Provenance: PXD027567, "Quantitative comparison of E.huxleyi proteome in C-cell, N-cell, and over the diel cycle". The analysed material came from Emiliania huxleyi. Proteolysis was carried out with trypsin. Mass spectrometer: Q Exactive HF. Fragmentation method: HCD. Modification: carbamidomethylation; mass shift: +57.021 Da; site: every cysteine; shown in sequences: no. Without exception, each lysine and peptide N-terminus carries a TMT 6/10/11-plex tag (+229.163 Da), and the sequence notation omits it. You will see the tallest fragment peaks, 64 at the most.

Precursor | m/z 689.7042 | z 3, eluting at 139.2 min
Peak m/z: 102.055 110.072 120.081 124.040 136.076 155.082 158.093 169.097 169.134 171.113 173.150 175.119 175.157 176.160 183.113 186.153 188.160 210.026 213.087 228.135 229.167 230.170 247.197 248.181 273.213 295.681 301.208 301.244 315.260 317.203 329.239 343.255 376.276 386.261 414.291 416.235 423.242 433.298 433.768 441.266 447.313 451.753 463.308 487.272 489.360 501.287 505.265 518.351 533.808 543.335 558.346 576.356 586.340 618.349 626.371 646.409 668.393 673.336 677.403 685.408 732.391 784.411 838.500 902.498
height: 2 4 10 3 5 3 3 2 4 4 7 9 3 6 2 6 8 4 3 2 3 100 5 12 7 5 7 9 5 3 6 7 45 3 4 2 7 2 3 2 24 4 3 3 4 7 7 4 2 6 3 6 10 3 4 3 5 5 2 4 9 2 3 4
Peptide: AM[Oxidation]GLNLGM[Oxidation]LGGNTEAK, probability 99%
Modifications: oxidation on M2 and oxidation on M8
Calculated monoisotopic mass: 2066.0906 Da
Mass error: +0.1 ppm
Cleavages seen: 9 of 15
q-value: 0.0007
Protein: 2-oxoglutarate/malate translocator (OMT1, R1F206)
Residues whose order the peaks leave open: M2-G3, L6-G7, M8-N12
Annotation: immonium E (102.055) | internal-LGG (228.135) | cleaved tag (230.170) | a_1 (273.213) | b_1 (301.208) | y_1 (376.276) | b_3-CH4SO (441.266) | y_2 (447.313) | b_3 (505.265) | y_3-H2O (558.346) | y_3 (576.356) | b_4 (618.349) | b_5-CH4SO (668.393) | y_4 (677.403) | b_5 (732.391) | b_7-CH4SO (838.500) | b_7 (902.498)